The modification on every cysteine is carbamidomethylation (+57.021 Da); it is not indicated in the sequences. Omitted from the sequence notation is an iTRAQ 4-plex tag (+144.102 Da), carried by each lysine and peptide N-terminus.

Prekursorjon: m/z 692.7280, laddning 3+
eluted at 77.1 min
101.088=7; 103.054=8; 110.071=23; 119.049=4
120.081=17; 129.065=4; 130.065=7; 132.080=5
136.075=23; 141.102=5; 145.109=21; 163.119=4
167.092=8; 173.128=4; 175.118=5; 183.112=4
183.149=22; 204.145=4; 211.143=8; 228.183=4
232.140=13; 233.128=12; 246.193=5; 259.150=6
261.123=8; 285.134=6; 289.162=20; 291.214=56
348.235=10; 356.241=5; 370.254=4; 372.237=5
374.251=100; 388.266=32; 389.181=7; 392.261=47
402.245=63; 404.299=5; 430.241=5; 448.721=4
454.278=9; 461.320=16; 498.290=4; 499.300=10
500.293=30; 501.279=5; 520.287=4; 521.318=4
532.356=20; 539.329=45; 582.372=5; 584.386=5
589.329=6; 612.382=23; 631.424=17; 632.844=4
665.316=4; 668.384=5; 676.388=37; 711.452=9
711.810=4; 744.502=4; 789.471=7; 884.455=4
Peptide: SGIPIVTSPYQIHFTK
ID confidence: 0.99
Other candidates: n/a
Elemental formula: C92[13C]6H154N22[15N]2O25
Precursor mass error: -1.8 ppm
Cleavages seen: 13 of 15
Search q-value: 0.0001
Taxon: Homo sapiens
Order not fixed by the main ion series: P9-Q11
Identified fragments:
101.088=7 = ?; 103.054=8 = ?; 110.071=23 = imm(H); 119.049=4 = ?
120.081=17 = imm(F); 129.065=4 = ?; 130.065=7 = ?; 132.080=5 = ?
136.075=23 = imm(Y); 141.102=5 = ?; 145.109=21 = cleaved tag; 163.119=4 = ?
167.092=8 = ?; 173.128=4 = ?; 175.118=5 = ?; 183.112=4 = ?
183.149=22 = internal IP-CO; 204.145=4 = a1; 211.143=8 = internal IP; 228.183=4 = ?
232.140=13 = b1; 233.128=12 = internal PY-CO; 246.193=5 = ?; 259.150=6 = ?
261.123=8 = internal PY; 285.134=6 = internal HF; 289.162=20 = b2; 291.214=56 = y1
348.235=10 = ?; 356.241=5 = ?; 370.254=4 = ?; 372.237=5 = ?
374.251=100 = a3; 388.266=32 = ?; 389.181=7 = internal PYQ; 392.261=47 = y2
402.245=63 = b3; 404.299=5 = ?; 430.241=5 = ?; 448.721=4 = ?
454.278=9 = ?; 461.320=16 = ?; 498.290=4 = internal PIVTS; 499.300=10 = b4
500.293=30 = ?; 501.279=5 = ?; 520.287=4 = ?; 521.318=4 = y3-H2O
532.356=20 = ?; 539.329=45 = y3; 582.372=5 = ?; 584.386=5 = a5
589.329=6 = y8(2+); 612.382=23 = b5; 631.424=17 = ?; 632.844=4 = y9(2+)
665.316=4 = ?; 668.384=5 = ?; 676.388=37 = y4; 711.452=9 = b6
711.810=4 = ?; 744.502=4 = ?; 789.471=7 = y5; 884.455=4 = ?

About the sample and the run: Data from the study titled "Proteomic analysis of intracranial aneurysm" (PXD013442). The biological source of the sample is Homo sapiens. Conditions of this sample: material: brain vessel tissue; groups in itraq mix: control and three intracranial aneurysm subgroups (pooled). Proteins were proteolysed with trypsin. The fragmentation method was HCD, and the measurements were made on LTQ Orbitrap.